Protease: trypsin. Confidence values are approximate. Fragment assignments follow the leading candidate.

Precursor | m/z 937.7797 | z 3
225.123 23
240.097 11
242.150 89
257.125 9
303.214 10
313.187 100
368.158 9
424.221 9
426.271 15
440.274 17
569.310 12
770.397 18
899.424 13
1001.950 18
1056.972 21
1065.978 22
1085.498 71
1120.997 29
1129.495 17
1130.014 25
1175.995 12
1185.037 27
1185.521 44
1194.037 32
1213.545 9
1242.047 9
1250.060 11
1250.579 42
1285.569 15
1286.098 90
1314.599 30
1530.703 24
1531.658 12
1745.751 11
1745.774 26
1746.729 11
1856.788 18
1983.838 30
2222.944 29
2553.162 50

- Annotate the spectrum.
  225.123 b2-NH3, 242.150 b2, 257.125 int. QQ, 303.214 y2, 313.187 b3, 426.271 b4, 440.274 y3, 569.310 y4, 770.397 y6, 899.424 y7, 1056.972 y18-NH3++, 1085.498 y9, 1120.997 y19-NH3++, 1129.495 y19++, 1185.037 y20-NH3++, 1213.545 y10, 1250.060 y21++, 1285.569 y22++, 1314.599 y11, 1530.703 y13, 1745.774 y15, 1856.788 y16-NH3, 1983.838 y17-H2O, 2553.162 y22-NH3

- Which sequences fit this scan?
  LQALQQQQQSQSETQGEESNEHKR
Confidence in the match: firm

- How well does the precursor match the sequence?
  The error is -0.2 ppm, given a calculated m/z of 937.7799.

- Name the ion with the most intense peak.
  What appears at m/z 313.187 is b3, namely the first 3 residues (LQA), charge 1+.

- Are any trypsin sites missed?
  Number missed: 1, directly after K23.